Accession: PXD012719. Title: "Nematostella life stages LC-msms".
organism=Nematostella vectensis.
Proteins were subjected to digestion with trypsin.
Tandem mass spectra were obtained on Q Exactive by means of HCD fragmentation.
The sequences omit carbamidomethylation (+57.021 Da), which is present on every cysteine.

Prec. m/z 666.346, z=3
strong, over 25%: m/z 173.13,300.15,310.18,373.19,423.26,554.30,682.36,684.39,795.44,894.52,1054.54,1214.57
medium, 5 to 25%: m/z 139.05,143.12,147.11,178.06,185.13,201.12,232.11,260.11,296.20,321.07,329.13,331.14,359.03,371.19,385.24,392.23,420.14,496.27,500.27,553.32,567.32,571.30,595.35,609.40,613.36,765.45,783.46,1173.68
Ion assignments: y1 = 147.11; y2 = 310.18; y3 = 423.26; y4 = 554.30; y5 = 682.36; y6 = 795.44; y7 = 894.52; y8 = 1054.54; y9 = 1214.57; b2 = 201.12; b4 = 385.24; b5 = 500.27; b6 = 613.36; b7 = 684.39; b8 = 783.46; b3-H2O = 296.20; b6-H2O = 595.35; b8-H2O = 765.45; a2 = 173.13; LA internal = 185.13; VC-CO internal = 232.11; VC internal = 260.11; LAD internal = 300.15; CC internal = 321.07; AVC internal = 331.14; ADIA internal = 371.19; CVL internal = 373.19; VCC internal = 420.14
Candidate: VTLADIAVCCVLQMLYK
Match probability: 0.99
Elemental formula: C88H149N21O25S3 | Monoisotopic mass: 1996.0196 Da | Bonds covered: 14 of 16 | Protein's organism: Nematostella vectensis | Neutral mass: 1996.016 Da